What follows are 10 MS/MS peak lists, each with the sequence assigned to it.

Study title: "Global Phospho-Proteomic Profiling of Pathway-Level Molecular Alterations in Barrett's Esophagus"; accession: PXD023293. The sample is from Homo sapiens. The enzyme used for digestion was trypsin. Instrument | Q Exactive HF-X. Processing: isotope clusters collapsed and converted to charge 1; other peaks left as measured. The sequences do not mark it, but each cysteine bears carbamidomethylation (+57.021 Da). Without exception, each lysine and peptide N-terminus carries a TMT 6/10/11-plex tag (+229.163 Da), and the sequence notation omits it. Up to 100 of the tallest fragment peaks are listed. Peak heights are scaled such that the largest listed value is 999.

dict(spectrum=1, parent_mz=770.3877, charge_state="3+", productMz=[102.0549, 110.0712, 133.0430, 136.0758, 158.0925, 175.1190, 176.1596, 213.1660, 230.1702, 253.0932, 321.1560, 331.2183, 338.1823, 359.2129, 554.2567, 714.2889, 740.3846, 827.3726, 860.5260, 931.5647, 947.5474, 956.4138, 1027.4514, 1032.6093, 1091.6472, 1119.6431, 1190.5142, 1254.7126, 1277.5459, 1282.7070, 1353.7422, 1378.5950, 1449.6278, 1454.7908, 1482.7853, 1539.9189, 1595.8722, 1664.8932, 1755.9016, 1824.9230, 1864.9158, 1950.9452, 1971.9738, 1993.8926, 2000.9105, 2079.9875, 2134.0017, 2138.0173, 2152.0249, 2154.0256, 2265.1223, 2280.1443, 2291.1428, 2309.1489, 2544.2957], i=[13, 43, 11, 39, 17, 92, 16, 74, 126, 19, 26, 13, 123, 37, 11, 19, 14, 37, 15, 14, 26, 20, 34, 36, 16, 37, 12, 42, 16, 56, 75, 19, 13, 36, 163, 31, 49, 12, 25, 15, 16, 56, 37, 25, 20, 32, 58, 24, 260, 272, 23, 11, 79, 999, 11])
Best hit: ESGKATSYAELCSEYR
Probability correct: 99%
PTMs: only the fixed ones
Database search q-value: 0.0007
Interpreted peaks: 102.0549 (imm. E); 133.0430 (imm. C(cam)); 136.0758 (imm. Y); 158.0925 (y1-17); 175.1190 (y1); 230.1702 (tag ion); 321.1560 (y2-17); 331.2183 (a1); 338.1823 (y2); 359.2129 (b1); 554.2567 (y4); 714.2889 (y5); 827.3726 (y6); 860.5260 (b4); 931.5647 (b5); 956.4138 (y7); 1027.4514 (y8); 1032.6093 (b6); 1091.6472 (a7); 1119.6431 (b7); 1190.5142 (y9); 1254.7126 (a8); 1277.5459 (y10); 1282.7070 (b8); 1353.7422 (b9); 1378.5950 (y11); 1449.6278 (y12); 1454.7908 (a10); 1482.7853 (b10); 1595.8722 (b11); 1755.9016 (b12); 1824.9230 (b13-18); 1950.9452 (y15); 1971.9738 (b14); 2309.1489 (p)

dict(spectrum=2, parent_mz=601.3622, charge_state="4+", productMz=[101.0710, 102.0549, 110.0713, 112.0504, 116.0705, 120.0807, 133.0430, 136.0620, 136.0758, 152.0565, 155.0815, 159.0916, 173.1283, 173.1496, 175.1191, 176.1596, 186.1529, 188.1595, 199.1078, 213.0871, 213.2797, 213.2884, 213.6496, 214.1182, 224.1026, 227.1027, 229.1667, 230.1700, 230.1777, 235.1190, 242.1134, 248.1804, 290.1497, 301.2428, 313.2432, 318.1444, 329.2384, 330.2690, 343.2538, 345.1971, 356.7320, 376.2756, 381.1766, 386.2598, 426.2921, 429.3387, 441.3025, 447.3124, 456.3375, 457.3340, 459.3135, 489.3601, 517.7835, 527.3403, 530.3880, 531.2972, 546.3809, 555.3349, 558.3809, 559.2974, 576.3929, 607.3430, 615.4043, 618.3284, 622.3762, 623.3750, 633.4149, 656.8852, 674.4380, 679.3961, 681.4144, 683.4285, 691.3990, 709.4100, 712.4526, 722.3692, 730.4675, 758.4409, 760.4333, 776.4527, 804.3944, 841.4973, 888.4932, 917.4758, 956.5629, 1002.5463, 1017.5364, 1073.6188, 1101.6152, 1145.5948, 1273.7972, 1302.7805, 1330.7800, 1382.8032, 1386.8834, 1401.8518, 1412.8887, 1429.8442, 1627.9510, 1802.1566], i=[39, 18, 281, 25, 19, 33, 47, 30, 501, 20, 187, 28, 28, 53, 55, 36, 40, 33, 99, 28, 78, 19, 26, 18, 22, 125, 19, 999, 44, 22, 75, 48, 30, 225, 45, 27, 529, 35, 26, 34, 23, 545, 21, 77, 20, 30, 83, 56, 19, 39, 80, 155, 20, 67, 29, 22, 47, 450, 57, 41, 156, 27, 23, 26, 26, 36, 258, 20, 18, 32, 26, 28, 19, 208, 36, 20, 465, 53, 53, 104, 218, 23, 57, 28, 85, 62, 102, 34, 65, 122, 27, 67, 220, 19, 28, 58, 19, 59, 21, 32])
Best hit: DVSSADLVIKNQQGIK
Probability correct: 90%
PTMs: only the fixed ones
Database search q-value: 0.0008
Interpreted peaks: 101.0710 (imm. Q); 230.1700 (tag ion); 345.1971 (b1); 376.2756 (y1); 489.3601 (y2); 531.2972 (b3); 546.3809 (y3); 618.3284 (b4); 674.4380 (y4); 804.3944 (b6); 917.4758 (b7); 1273.7972 (y7); 1386.8834 (y8)

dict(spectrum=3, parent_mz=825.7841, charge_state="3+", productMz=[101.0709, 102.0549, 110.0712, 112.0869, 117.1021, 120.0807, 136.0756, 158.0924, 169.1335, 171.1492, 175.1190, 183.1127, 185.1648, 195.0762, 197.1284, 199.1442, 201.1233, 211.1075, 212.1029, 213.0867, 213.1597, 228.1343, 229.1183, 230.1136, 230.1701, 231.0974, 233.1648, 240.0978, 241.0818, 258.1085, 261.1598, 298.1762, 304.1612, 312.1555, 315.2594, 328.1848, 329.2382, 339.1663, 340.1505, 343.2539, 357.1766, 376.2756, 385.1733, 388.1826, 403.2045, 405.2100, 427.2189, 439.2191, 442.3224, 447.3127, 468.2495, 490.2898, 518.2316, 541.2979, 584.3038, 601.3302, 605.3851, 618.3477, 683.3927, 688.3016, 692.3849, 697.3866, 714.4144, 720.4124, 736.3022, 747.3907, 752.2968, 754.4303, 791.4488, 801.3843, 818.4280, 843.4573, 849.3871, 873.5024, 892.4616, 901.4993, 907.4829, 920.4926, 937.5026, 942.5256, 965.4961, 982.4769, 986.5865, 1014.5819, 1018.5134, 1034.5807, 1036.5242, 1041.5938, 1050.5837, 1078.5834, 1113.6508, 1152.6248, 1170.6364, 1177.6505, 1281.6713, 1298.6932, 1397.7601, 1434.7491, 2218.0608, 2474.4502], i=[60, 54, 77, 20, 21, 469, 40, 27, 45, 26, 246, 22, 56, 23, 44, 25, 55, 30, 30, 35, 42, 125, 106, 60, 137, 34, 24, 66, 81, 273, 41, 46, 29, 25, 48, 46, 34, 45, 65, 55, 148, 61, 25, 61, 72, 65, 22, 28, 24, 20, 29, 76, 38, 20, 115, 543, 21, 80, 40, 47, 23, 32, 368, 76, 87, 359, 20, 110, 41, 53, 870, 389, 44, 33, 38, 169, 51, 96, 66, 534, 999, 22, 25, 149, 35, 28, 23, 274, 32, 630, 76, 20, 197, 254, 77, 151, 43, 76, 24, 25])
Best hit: IM[+15.9949]QEAFLVQEVVELPVTER
Probability correct: 99%
PTMs: oxidation on M2
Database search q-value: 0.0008
Interpreted peaks: 101.0709 (imm. Q); 102.0549 (imm. E); 112.0869 (imm. R-17); 120.0807 (imm. F); 158.0924 (y1-17); 169.1335 (internal PV-28); 171.1492 (internal VV-28); 175.1190 (y1); 183.1127 (internal VT-18); 185.1648 (internal LV-28); 197.1284 (internal PV); 199.1442 (internal VV); 201.1233 (internal VT); 211.1075 (internal EV-18); 213.0867 (internal TE-18); 213.1597 (internal LV); 228.1343 (internal VQ); 229.1183 (internal EV); 230.1136 (internal QE-28); 230.1701 (tag ion); 231.0974 (internal TE); 233.1648 (internal FL-28); 240.0978 (internal QE-18); 258.1085 (internal QE); 261.1598 (internal FL); 298.1762 (internal PVT); 304.1612 (y2); 315.2594 (a1); 328.1848 (internal EVV); 339.1663 (internal VQE-18); 343.2539 (b1); 357.1766 (internal VQE); 388.1826 (y3-17); 405.2100 (y3); 427.2189 (internal PVTE); 490.2898 (b2); 584.3038 (y5-17); 601.3302 (y5); 618.3477 (b3); 683.3927 (b4-64); 697.3866 (y6-17); 714.4144 (y6); 747.3907 (b4); 754.4303 (b5-64); 818.4280 (b5); 843.4573 (y7); 901.4993 (b6-64); 920.4926 (y16-18^2); 937.5026 (a6); 942.5256 (y8); 965.4961 (b6); 1014.5819 (b7-64); 1041.5938 (y9); 1050.5837 (a7); 1078.5834 (b7); 1113.6508 (b8-64); 1152.6248 (y10-18); 1170.6364 (y10); 1177.6505 (b8); 1281.6713 (y11-17); 1298.6932 (y11); 1397.7601 (y12); 1434.7491 (b10)

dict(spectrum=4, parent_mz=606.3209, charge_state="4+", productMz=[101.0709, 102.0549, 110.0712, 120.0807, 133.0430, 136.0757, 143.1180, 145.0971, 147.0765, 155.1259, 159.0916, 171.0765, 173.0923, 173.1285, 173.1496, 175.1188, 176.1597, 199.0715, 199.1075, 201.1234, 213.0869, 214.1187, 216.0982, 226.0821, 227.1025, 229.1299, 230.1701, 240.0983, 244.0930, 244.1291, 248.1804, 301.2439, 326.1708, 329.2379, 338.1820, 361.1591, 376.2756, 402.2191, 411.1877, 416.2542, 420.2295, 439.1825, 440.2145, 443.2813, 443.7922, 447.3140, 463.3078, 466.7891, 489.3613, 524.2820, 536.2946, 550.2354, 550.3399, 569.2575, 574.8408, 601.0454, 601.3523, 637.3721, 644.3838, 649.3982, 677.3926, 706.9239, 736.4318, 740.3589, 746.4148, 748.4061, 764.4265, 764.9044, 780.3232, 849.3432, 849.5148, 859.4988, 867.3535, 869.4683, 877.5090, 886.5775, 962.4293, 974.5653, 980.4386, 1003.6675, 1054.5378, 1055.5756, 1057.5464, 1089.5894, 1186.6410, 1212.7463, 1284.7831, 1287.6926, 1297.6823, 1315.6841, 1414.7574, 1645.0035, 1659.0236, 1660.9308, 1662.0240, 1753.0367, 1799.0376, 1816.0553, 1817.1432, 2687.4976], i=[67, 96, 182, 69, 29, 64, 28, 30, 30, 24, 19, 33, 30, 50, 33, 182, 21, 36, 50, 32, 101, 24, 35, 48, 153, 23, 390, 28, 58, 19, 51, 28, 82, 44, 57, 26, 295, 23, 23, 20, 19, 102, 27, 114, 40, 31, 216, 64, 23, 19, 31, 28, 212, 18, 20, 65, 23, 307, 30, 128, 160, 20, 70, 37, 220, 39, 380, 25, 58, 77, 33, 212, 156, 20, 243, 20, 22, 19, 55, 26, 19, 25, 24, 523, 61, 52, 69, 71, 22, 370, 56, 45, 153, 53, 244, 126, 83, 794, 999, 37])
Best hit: VNPHSLPDPEVNEQSSSK
Probability correct: 99%
PTMs: only the fixed ones
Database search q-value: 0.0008
Interpreted peaks: 101.0709 (imm. Q); 102.0549 (imm. E); 110.0712 (imm. H); 230.1701 (tag ion); 301.2439 (a1); 326.1708 (internal LPD); 329.2379 (b1); 338.1820 (internal HSL); 376.2756 (y1); 439.1825 (internal PDPE); 440.2145 (internal PEVN); 443.2813 (b2); 463.3078 (y2); 536.2946 (b8-18^2); 550.3399 (y3); 569.2575 (internal PEVNE); 637.3721 (y4); 649.3982 (a4); 677.3926 (b4); 736.4318 (a5); 746.4148 (b5-18); 748.4061 (y5-17); 764.4265 (b5); 764.9044 (b12^2); 849.5148 (a6); 859.4988 (b6-18); 877.5090 (b6); 974.5653 (b7); 1089.5894 (b8); 1186.6410 (b9); 1287.6926 (a10); 1297.6823 (b10-18); 1315.6841 (b10); 1414.7574 (b11)

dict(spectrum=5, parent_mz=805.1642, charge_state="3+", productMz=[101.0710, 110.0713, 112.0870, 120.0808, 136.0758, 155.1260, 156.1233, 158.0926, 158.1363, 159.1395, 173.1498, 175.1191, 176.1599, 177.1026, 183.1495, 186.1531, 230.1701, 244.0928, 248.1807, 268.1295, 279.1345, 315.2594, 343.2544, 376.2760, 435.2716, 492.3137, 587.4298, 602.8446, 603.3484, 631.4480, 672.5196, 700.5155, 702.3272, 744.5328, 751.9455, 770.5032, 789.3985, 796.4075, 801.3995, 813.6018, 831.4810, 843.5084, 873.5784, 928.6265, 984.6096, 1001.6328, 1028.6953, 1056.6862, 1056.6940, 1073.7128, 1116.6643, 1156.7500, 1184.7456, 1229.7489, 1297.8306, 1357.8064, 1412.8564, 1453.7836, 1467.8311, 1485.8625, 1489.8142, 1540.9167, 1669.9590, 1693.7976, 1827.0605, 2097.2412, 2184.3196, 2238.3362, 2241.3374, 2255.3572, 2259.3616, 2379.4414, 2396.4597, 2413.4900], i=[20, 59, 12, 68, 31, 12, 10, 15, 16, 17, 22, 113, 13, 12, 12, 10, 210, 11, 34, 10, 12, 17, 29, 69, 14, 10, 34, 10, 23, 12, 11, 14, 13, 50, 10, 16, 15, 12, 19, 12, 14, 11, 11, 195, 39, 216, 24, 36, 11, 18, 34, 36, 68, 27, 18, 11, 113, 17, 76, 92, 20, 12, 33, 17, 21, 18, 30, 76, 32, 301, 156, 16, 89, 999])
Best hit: KLLDQQLDQELVKR
Probability correct: 99%
PTMs: only the fixed ones
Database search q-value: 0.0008
Interpreted peaks: 101.0710 (imm. Q); 112.0870 (imm. R-17); 158.0926 (y1-17); 175.1191 (y1); 230.1701 (tag ion); 492.3137 (y6-18^2); 587.4298 (b1); 631.4480 (y3); 672.5196 (a2); 700.5155 (b2); 744.5328 (y4); 813.6018 (b3); 873.5784 (y5); 928.6265 (b4); 984.6096 (y6-17); 1001.6328 (y6); 1028.6953 (a5); 1056.6862 (b5); 1116.6643 (y7); 1156.7500 (a6); 1184.7456 (b6); 1229.7489 (y8); 1297.8306 (b7); 1357.8064 (y9); 1412.8564 (b8); 1485.8625 (y10); 1540.9167 (b9); 1669.9590 (b10); 1827.0605 (y13); 2413.4900 (p)

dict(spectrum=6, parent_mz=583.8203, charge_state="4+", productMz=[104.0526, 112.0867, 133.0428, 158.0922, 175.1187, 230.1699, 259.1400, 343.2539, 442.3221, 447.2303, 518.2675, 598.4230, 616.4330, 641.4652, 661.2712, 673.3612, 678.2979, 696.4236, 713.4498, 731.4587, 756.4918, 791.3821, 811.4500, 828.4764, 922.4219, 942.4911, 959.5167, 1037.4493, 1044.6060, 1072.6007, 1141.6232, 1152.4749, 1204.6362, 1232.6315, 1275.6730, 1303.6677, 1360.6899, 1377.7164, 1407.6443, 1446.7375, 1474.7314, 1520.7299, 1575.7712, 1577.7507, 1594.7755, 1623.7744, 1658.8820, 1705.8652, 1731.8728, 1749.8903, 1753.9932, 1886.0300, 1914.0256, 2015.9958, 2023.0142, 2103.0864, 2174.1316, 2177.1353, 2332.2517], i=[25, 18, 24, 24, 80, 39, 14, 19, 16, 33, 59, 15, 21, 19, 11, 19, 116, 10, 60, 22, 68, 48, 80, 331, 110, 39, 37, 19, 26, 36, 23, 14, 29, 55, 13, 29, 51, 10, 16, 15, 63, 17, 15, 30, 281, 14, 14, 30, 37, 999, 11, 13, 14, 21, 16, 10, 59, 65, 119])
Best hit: KFSESETKECPFR
Probability correct: 90%
PTMs: only the fixed ones
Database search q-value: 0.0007
Interpreted peaks: 112.0867 (imm. R-17); 133.0428 (imm. C(cam)); 158.0922 (y1-17); 175.1187 (y1); 230.1699 (tag ion); 791.3821 (y11-17^2); 1753.9932 (b9); 1886.0300 (a10); 1914.0256 (b10); 2332.2517 (p)

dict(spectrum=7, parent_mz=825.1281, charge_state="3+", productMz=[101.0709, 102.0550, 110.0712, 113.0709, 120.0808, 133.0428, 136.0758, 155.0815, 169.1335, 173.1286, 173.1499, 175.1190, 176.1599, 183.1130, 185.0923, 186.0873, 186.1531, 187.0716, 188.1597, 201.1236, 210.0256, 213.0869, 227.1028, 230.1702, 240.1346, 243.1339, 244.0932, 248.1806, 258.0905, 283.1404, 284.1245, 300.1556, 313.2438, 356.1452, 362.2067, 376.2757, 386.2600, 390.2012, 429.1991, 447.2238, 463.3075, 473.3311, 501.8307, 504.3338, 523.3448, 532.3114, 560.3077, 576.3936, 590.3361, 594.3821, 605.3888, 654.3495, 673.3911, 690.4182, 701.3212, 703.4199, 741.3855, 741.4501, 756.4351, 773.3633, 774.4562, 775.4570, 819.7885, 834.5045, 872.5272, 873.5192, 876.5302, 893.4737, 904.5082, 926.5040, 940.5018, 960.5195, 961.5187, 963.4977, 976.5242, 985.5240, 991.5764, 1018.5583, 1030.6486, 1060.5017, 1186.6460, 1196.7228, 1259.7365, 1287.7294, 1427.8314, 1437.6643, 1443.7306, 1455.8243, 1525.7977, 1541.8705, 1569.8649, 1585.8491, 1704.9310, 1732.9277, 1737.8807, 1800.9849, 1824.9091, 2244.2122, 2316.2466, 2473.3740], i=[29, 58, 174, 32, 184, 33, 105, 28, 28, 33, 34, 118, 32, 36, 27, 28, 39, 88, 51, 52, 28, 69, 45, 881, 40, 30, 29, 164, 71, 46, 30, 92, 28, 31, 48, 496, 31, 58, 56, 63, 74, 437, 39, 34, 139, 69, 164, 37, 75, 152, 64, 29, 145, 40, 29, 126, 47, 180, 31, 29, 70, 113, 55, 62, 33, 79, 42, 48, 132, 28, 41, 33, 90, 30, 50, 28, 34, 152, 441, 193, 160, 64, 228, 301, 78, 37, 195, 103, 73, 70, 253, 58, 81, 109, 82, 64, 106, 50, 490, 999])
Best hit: CGLIKPCPANYFAFK
Probability correct: 99%
PTMs: only the fixed ones
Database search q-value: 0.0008
Interpreted peaks: 120.0808 (imm. F); 133.0428 (imm. C(cam)); 136.0758 (imm. Y); 230.1702 (tag ion); 283.1404 (internal PAN); 362.2067 (a1); 376.2757 (y1); 390.2012 (b1); 447.2238 (b2); 523.3448 (y2); 532.3114 (a3); 560.3077 (b3); 594.3821 (y3); 673.3911 (b4); 741.4501 (y4); 904.5082 (y5); 940.5018 (b12^2); 1018.5583 (y6); 1030.6486 (b5); 1186.6460 (y8); 1259.7365 (a7); 1287.7294 (b7); 1427.8314 (a9); 1443.7306 (y10); 1455.8243 (b9); 1541.8705 (a10); 1569.8649 (b10); 1704.9310 (a11); 1732.9277 (b11); 1800.9849 (y11); 2473.3740 (p)

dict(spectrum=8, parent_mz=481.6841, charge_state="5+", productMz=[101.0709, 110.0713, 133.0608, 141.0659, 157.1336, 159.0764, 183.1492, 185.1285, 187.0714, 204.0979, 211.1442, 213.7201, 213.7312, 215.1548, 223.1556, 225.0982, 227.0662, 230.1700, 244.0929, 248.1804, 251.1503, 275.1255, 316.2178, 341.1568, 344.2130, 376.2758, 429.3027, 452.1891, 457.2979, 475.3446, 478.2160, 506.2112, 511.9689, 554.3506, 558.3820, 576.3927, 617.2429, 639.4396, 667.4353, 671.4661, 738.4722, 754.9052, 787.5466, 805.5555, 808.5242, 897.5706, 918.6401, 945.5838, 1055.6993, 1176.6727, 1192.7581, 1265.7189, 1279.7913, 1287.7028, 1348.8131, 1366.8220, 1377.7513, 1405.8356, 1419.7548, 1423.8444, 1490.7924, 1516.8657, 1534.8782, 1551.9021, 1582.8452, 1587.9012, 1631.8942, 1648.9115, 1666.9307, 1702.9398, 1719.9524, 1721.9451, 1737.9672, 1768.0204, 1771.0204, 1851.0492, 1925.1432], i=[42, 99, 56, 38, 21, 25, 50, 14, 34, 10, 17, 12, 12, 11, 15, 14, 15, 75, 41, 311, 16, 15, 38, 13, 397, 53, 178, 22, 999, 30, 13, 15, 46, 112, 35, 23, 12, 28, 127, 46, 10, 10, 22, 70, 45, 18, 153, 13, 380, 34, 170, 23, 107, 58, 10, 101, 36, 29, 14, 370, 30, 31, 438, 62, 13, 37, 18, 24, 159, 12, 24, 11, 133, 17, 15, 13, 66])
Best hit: NIPLGEKVMLDIVAMFR
Probability correct: 90%
PTMs: only the fixed ones
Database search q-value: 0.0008
Interpreted peaks: 159.0764 (internal GE-28); 183.1492 (internal IP-28); 187.0714 (internal GE); 211.1442 (internal IP); 230.1700 (tag ion); 316.2178 (a1); 344.2130 (b1); 429.3027 (a2); 457.2979 (b2); 554.3506 (b3); 639.4396 (a4); 667.4353 (b4); 1192.7581 (b7-18); 1423.8444 (b9-17); 1534.8782 (y11-17); 1551.9021 (y11); 1719.9524 (y13-18); 1737.9672 (y13); 1851.0492 (y14)

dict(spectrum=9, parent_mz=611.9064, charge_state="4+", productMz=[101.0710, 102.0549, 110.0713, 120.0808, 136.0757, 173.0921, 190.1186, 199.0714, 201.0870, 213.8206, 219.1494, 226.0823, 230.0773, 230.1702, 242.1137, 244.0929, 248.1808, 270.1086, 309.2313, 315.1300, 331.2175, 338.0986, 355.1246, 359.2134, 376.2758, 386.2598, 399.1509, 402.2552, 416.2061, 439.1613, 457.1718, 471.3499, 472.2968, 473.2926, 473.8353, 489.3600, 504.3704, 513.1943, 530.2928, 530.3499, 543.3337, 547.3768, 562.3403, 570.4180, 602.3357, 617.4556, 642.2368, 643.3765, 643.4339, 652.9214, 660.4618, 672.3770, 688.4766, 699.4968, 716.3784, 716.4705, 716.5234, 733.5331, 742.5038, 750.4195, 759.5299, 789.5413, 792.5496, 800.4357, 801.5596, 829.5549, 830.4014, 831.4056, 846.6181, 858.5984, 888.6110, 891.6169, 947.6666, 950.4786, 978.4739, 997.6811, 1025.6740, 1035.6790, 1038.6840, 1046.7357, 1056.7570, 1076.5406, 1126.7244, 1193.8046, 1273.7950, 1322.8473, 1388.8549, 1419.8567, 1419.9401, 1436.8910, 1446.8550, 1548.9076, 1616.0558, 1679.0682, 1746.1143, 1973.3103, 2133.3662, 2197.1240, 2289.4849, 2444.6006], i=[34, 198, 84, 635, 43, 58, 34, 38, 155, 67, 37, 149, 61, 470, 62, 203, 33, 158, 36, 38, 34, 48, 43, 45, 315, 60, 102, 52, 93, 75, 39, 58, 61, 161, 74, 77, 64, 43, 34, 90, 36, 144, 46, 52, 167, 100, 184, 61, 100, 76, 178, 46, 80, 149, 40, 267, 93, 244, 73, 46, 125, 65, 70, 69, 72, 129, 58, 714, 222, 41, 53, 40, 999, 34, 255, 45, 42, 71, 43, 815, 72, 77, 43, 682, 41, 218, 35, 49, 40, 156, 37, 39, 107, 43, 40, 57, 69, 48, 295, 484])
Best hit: EIPVTVYKPIIKK
Probability correct: 90%
PTMs: only the fixed ones
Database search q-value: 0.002
Interpreted peaks: 102.0549 (imm. E); 136.0757 (imm. Y); 230.1702 (tag ion); 331.2175 (a1); 359.2134 (b1); 376.2758 (y1); 472.2968 (b2); 733.5331 (y2); 846.6181 (y3); 1056.7570 (y5); 1388.8549 (b8); 1973.3103 (y11); 2444.6006 (p)

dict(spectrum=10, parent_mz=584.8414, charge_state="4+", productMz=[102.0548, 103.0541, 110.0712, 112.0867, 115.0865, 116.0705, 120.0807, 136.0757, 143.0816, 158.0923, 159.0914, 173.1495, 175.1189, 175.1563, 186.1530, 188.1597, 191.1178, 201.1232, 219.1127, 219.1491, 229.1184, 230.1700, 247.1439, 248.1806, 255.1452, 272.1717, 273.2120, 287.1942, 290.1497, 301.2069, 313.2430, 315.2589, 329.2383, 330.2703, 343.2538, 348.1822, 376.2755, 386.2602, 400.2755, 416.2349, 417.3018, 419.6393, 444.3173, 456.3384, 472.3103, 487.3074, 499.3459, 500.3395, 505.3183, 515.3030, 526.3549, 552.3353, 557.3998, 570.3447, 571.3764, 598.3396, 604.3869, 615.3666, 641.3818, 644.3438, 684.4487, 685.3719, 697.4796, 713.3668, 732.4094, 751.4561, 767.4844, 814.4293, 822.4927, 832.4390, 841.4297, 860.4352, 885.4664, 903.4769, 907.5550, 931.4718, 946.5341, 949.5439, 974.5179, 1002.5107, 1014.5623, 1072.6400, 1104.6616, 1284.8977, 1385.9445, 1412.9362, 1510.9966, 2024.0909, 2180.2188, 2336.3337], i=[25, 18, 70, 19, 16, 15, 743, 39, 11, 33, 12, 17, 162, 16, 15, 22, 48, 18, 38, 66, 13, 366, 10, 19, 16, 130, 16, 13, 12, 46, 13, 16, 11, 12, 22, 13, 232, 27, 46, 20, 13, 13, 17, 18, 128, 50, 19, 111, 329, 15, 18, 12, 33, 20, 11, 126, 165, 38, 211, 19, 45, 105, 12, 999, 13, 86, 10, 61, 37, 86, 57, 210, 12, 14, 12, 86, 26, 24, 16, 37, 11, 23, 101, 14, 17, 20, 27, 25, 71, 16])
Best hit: GEVEAKVEELKFDR
Probability correct: 99%
PTMs: only the fixed ones
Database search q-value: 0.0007
Interpreted peaks: 102.0548 (imm. E); 112.0867 (imm. R-17); 120.0807 (imm. F); 158.0923 (y1-17); 175.1189 (y1); 219.1127 (y3^2); 230.1700 (tag ion); 287.1942 (b1); 290.1497 (y2); 416.2349 (b2); 487.3074 (a3); 515.3030 (b3); 644.3438 (b4); 907.5550 (y5); 1072.6400 (b6); 2336.3337 (p)